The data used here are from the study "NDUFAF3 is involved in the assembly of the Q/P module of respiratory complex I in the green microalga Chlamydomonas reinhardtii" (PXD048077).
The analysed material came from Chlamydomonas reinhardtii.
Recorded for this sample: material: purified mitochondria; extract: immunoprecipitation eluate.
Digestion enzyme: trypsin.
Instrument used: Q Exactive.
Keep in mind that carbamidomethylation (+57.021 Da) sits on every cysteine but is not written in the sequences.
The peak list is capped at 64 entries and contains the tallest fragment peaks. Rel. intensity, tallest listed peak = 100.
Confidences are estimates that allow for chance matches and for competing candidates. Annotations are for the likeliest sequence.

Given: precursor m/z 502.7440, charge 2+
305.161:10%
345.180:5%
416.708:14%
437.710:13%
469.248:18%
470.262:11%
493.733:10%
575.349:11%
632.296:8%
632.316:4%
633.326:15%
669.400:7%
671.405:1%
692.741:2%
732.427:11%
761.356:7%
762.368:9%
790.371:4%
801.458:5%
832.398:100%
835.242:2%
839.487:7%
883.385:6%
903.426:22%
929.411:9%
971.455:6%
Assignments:
| m/z | ion |
|---|---|
| 469.248 | y3 |
| 632.316 | y4 |
| 761.356 | y5 |
| 832.398 | y6 |
| 416.708 | y6++ |
| 903.426 | y7 |
| 305.161 | y2-NH3 |
| 493.733 | prec-H2O++ |
Top hit: TAAEYFFR 99%
Chemical formula: C48H65N11O13 | Calculated monoisotopic mass: 1003.4763 Da | Precursor mass error: -2.9 ppm | Bond coverage: 5 of 7 | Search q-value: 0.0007 | Precursor neutral mass: 1003.473 Da